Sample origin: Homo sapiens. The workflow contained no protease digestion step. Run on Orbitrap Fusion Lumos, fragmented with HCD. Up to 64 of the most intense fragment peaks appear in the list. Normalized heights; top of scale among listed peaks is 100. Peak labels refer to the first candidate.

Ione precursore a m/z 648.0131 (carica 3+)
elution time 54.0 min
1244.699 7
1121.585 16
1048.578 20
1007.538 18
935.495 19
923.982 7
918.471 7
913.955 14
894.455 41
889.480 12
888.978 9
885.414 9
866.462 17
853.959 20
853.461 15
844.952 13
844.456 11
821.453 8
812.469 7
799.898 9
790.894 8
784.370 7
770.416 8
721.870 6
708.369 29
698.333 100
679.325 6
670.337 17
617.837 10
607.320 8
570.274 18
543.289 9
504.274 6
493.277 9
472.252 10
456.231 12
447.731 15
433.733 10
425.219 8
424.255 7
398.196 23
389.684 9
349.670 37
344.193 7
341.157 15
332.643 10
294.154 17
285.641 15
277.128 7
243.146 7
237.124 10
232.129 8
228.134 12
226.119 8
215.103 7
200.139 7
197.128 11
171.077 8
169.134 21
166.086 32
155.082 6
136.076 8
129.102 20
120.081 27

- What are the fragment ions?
  m/z 120.081: imm(F)
m/z 166.086: y1
m/z 169.134: internal-PV-CO
m/z 197.128: internal-PV
m/z 200.139: internal-LN-CO
m/z 226.119: internal-QP
m/z 228.134: internal-LN
m/z 237.124: y2
m/z 243.146: internal-NK
m/z 277.128: b5-NH3 2+
m/z 285.641: b5 2+
m/z 341.157: b6-NH3 2+
m/z 344.193: internal-TNK
m/z 349.670: b6 2+
m/z 389.684: b7-NH3 2+
m/z 398.196: b7 2+
m/z 424.255: internal-PVLN
m/z 447.731: b8 2+
m/z 456.231: b4
m/z 472.252: internal-TNKQ
m/z 493.277: y4
m/z 504.274: b9 2+
m/z 570.274: b5
m/z 607.320: y5
m/z 617.837: b11 2+
m/z 670.337: a6
m/z 698.333: b6
m/z 708.369: y6
m/z 821.453: y7
m/z 844.456: b15-H2O 2+
m/z 844.952: b15-NH3 2+
m/z 853.461: b15 2+
m/z 853.959: b15 2+ M+1
m/z 866.462: a8
m/z 888.978: b16 2+
m/z 889.480: b16 2+ M+1
m/z 894.455: b8
m/z 918.471: y8-NH3
m/z 935.495: y8
m/z 1007.538: b9
m/z 1048.578: y9
m/z 1121.585: b10
m/z 1244.699: y11

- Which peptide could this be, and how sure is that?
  {"NRGQNQPVLNITNKQAF": 0.99}

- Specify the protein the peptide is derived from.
  Carbamoyl-phosphate synthase [ammonia], mitochondrial (CPS1, P31327), residues 315 to 331.

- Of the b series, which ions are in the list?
  b4, b5, b6, b7, b8, b9, b10, b11, b15 and b16.

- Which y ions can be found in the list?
  y1, y2, y4, y5, y6, y7, y8, y9 and y11.

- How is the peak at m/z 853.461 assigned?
  m/z 853.461, ion b15 2+, the first 15 residues (NRGQNQPVLNITNKQ), charge 2+.